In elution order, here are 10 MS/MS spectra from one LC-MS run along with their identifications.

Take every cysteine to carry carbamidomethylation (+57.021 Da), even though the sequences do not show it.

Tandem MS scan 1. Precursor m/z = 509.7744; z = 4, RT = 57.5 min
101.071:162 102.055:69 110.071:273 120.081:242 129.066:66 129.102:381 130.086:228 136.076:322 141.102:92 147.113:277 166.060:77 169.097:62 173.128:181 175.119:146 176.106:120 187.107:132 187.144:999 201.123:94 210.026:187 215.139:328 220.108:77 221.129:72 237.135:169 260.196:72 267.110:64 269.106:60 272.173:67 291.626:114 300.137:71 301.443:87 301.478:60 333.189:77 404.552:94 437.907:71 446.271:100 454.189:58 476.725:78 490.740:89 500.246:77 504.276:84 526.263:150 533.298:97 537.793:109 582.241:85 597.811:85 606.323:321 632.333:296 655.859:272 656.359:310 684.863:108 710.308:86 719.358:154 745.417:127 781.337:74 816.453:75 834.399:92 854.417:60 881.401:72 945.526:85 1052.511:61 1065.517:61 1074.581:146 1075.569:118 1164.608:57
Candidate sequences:
1) ELPAKEPGRPLESQELSR 0.90
Modifications: none
Elemental formula: C87H146N26O30
Monoisotopic mass: 2035.0698 Da
Precursor error: -0.6 ppm
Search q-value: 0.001
Ions assigned: 101.071: imm. Q, 102.055: a1, 175.119: y1, 215.139: a2, 504.276: y4, 632.333: y5, 684.863: y12++, 719.358: y6, 1075.569: b10

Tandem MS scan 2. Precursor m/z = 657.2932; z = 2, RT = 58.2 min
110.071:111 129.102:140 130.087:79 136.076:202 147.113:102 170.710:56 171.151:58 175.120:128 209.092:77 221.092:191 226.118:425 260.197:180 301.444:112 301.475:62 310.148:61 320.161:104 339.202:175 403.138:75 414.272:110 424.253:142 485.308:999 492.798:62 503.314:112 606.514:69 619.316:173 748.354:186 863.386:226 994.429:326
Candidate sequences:
1) YGVMDESTAQGR 0.99
Modifications: none
Elemental formula: C53H84N16O21S
Monoisotopic mass: 1312.5718 Da
Precursor error: +0.1 ppm
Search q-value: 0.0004
Ions assigned: 136.076: imm. Y, 175.120: y1, 221.092: b2, 320.161: b3, 619.316: y6, 748.354: y7, 863.386: y8, 994.429: y9

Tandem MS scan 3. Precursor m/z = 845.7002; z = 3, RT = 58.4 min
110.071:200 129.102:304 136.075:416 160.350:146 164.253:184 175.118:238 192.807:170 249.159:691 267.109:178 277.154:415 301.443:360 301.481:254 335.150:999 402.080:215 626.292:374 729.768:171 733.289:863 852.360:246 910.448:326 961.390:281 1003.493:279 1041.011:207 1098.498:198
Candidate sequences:
1) YLAADKDGNVTCEHEVPDADCR 0.90
Modifications: only the fixed ones
Elemental formula: C103H159N31O40S2
Monoisotopic mass: 2534.0802 Da
Precursor error: -0.6 ppm
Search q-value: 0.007
Ions assigned: 110.071: imm. H, 136.075: imm. Y, 175.118: y1, 249.159: a2, 267.109: EH internal, 277.154: b2, 335.150: y2, 733.289: y6, 852.360: b15++, 961.390: y8

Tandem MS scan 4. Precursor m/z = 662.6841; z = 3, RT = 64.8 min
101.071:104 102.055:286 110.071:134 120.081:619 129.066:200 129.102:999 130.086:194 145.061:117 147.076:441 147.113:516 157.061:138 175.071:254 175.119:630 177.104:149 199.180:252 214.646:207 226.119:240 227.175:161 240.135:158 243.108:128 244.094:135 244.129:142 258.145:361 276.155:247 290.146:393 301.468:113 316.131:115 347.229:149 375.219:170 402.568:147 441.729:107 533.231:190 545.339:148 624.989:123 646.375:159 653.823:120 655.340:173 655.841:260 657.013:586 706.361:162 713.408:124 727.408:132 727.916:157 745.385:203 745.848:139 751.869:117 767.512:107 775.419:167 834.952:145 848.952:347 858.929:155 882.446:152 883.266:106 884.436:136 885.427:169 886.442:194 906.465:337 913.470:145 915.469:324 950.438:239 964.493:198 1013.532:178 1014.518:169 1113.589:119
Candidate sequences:
1) RILISLATGNREEGGEDR 0.90
Modifications: none
Elemental formula: C81H140N28O30
Monoisotopic mass: 1985.0290 Da
Precursor error: +0.7 ppm
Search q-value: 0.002
Ions assigned: 102.055: imm. E, 175.119: y1, 244.094: EGG internal, 290.146: y2, 533.231: y5, 657.013: precursor-NH3+++, 727.408: b13++, 727.916: b13++ M+1, 745.848: y14++, 767.512: b7, 775.419: b15-H2O++, 848.952: b16++, 858.929: y16++, 906.465: b17++, 915.469: y17++

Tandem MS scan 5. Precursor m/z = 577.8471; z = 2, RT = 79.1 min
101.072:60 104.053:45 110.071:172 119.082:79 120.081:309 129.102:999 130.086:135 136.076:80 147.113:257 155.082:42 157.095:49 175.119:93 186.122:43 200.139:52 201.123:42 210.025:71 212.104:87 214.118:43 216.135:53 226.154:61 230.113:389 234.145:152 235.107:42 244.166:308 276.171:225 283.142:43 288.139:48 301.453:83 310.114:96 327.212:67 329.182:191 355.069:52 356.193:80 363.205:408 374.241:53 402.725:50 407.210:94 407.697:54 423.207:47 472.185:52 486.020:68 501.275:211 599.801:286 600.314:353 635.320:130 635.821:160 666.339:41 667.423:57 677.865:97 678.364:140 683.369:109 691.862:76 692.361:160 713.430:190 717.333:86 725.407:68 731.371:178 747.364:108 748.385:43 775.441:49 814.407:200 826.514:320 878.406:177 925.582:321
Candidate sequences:
1) TQVLLVGAPTR 0.99
Modifications: none
Elemental formula: C51H91N15O15
Monoisotopic mass: 1153.6819 Da
Precursor error: -2.0 ppm
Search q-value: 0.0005
Ions assigned: 101.072: imm. Q, 175.119: y1, 212.104: b2-H2O, 230.113: b2, 329.182: b3, 356.193: y3-NH3, 501.275: y5, 713.430: y7, 826.514: y8, 925.582: y9

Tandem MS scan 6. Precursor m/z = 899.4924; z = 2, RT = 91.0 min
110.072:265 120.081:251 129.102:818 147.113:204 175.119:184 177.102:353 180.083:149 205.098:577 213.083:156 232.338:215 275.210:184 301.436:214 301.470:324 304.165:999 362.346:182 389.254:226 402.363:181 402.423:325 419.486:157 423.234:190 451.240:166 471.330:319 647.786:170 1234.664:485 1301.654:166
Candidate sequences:
1) GFVFITFKEEEPVKK 0.99
Modifications: none
Elemental formula: C87H132N18O23
Monoisotopic mass: 1796.9713 Da
Precursor error: -0.6 ppm
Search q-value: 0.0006
Ions assigned: 120.081: imm. F, 129.102: y1-H2O, 147.113: y1, 177.102: a2, 205.098: b2, 275.210: y2, 304.165: b3, 451.240: b4, 471.330: y4, 1234.664: y10

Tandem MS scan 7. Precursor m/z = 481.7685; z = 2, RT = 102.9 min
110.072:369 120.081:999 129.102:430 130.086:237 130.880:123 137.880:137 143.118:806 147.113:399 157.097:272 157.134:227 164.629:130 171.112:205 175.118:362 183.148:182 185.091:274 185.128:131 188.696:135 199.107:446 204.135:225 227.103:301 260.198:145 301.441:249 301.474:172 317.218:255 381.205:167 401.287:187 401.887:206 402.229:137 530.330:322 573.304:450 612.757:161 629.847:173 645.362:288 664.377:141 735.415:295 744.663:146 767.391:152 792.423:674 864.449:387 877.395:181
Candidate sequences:
1) AVFDEILR 0.99
Modifications: none
Elemental formula: C44H71N11O13
Monoisotopic mass: 961.5233 Da
Precursor error: -0.9 ppm
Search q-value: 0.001
Ions assigned: 120.081: imm. F, 143.118: a2, 171.112: b2, 175.118: y1, 401.287: y3, 530.330: y4, 645.362: y5, 792.423: y6

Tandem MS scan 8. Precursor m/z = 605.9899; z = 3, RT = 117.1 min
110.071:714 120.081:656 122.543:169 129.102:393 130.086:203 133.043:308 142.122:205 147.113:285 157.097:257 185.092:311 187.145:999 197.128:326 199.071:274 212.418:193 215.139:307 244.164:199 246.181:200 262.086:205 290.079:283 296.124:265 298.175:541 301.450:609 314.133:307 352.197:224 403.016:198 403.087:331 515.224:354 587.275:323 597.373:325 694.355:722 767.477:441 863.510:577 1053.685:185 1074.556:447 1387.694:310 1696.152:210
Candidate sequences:
1) LTTLPSEFCGLTHLVK 0.90
Modifications: only the fixed ones
Elemental formula: C82H134N20O24S
Monoisotopic mass: 1814.9601 Da
Precursor error: -6.7 ppm
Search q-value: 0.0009
Ions assigned: 110.071: imm. H, 120.081: imm. F, 129.102: y1-H2O, 130.086: y1-NH3, 133.043: imm. C(cam), 147.113: y1, 157.097: PS-CO internal, 185.092: PS internal, 187.145: a2, 197.128: b2-H2O, 215.139: b2, 246.181: y2, 296.124: PSE-H2O internal, 298.175: b3-H2O, 314.133: PSE internal, 352.197: LTH internal, 597.373: y5, 694.355: y12++, 767.477: y7, 1387.694: y12

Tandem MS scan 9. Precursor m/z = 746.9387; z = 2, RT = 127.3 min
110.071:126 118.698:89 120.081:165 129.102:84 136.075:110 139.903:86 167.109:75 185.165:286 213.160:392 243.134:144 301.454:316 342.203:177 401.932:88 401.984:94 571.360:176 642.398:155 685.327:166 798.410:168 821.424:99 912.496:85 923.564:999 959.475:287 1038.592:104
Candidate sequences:
1) VLELDPALAPIVSR 0.90
Modifications: none
Elemental formula: C68H117N17O20
Monoisotopic mass: 1491.8661 Da
Precursor error: -2.2 ppm
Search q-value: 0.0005
Ions assigned: 185.165: a2, 213.160: b2, 243.134: LE internal, 342.203: b3, 571.360: y5, 642.398: y6, 923.564: y9, 1038.592: y10

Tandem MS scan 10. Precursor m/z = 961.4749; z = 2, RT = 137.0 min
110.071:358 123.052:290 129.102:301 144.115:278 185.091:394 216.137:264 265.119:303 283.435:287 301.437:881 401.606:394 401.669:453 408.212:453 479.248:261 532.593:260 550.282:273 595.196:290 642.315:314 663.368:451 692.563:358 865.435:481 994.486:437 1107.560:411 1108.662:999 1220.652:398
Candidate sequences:
1) SSPSGSQALLEAMLAASSSK 0.90
Modifications: none
Elemental formula: C79H136N22O31S
Monoisotopic mass: 1920.9463 Da
Precursor error: -5.7 ppm
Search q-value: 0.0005
Ions assigned: 129.102: y1-H2O, 216.137: y2-H2O, 408.212: y4, 479.248: y5, 550.282: y6, 663.368: y7, 865.435: y9, 994.486: y10, 1107.560: y11, 1220.652: y12

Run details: Derived from Sus scrofa domesticus. Protease for the digest: trypsin. Note that the data were acquired on Q Exactive HF with HCD fragmentation.